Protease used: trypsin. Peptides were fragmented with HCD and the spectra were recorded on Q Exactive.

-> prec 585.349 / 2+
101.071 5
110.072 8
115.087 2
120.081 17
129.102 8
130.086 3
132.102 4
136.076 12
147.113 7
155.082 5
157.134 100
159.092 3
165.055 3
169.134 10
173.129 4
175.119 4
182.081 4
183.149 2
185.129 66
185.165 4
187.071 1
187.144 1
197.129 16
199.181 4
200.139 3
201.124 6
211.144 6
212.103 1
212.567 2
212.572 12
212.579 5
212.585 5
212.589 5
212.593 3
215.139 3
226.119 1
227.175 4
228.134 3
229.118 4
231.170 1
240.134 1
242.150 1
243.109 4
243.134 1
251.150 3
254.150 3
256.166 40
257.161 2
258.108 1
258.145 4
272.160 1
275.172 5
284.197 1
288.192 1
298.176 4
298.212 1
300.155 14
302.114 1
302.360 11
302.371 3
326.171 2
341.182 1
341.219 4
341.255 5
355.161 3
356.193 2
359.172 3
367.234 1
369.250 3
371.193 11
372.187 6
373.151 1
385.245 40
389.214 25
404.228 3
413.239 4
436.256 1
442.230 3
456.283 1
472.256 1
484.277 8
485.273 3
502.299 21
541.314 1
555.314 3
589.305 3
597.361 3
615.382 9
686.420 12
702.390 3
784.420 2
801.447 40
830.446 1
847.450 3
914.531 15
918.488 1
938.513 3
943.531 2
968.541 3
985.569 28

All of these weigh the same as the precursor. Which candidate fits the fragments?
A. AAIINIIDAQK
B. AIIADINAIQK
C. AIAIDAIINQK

Answer: C (AIAIDAIINQK). Match counts for b and y ions: 6 for A, 10 for B and 14 for C.

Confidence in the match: 0.99
Peak assignments: 101.07 -> Imm-Q, 129.10 -> y1-H2O, 130.09 -> y1-NH3, 147.11 -> y1, 157.13 -> a2, 185.13 -> b2, 187.07 -> DA internal, 199.18 -> II-CO internal, 200.14 -> IN-CO internal, 201.12 -> ID-CO internal, 227.18 -> II internal, 228.13 -> IN internal, 229.12 -> ID internal, 243.11 -> NQ internal, 256.17 -> b3, 257.16 -> y2-H2O, 258.15 -> y2-NH3, 275.17 -> y2, 298.21 -> IAI internal, 300.16 -> AID internal, 341.22 -> IIN internal, 341.26 -> a4, 356.19 -> INQ internal, 369.25 -> b4, 371.19 -> AIDA internal, 372.19 -> y3-NH3, 389.21 -> y3, 413.24 -> IAID internal, 456.28 -> a5, 484.28 -> b5, 485.27 -> y4-NH3, 502.30 -> y4, 541.31 -> y10-NH3^2+, 555.31 -> b6, 615.38 -> y5, 686.42 -> y6, 784.42 -> y7-NH3, 801.45 -> y7, 914.53 -> y8, 968.54 -> y9-NH3, 985.57 -> y9